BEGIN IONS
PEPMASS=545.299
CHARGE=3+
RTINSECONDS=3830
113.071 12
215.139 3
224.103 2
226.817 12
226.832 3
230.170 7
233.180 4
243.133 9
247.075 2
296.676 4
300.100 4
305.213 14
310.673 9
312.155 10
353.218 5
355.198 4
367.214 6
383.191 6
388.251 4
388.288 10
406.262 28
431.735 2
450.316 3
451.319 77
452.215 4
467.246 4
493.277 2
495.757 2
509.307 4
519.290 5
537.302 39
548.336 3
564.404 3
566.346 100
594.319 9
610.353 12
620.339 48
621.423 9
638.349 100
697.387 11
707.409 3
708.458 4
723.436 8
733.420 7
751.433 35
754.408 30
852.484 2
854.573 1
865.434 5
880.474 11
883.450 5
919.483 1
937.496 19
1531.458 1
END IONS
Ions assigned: [(451.32, "y_1"), (566.35, "y_2"), (697.39, "y_3"), (754.41, "y_4"), (883.45, "y_5"), (406.26, "b_1"), (537.30, "b_2"), (638.35, "b_3"), (751.43, "b_4"), (880.47, "b_5"), (937.50, "b_6"), (548.34, "y_2-H2O"), (865.43, "y_5-H2O"), (519.29, "b_2-H2O"), (620.34, "b_3-H2O"), (733.42, "b_4-H2O"), (919.48, "b_6-H2O"), (509.31, "a_2"), (610.35, "a_3"), (723.44, "a_4"), (852.48, "a_5"), (215.14, "internal TL"), (243.13, "internal LE"), (247.08, "internal MD"), (305.21, "intact tag")]
Candidate peptides: {"[+304.2071]-TMTLEGMDK[+304.2071]": "firm, 99%"}
PTMs: a TMTpro tag on the N-terminus and a TMTpro tag on K9 | Chemical formula: C57[13C]14H122N12[15N]4O22S2 | Backbone bonds with an ion: 8 of 8 | Taxon: Bdellovibrio bacteriovorus | Precursor neutral mass: 1632.875 Da | Order not shown by the fragments: none

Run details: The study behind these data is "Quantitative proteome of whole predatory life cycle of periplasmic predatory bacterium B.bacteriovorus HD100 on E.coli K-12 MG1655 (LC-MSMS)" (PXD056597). Organism of origin: Bdellovibrio bacteriovorus HD100. Experimental condition: strain: HD100 and K-12 MG1655; material: cell pellet; genotype: wild type; medium: Ca/HEPES buffer. Digestion of the proteins employed trypsin. The spectra were recorded on Orbitrap Fusion Lumos.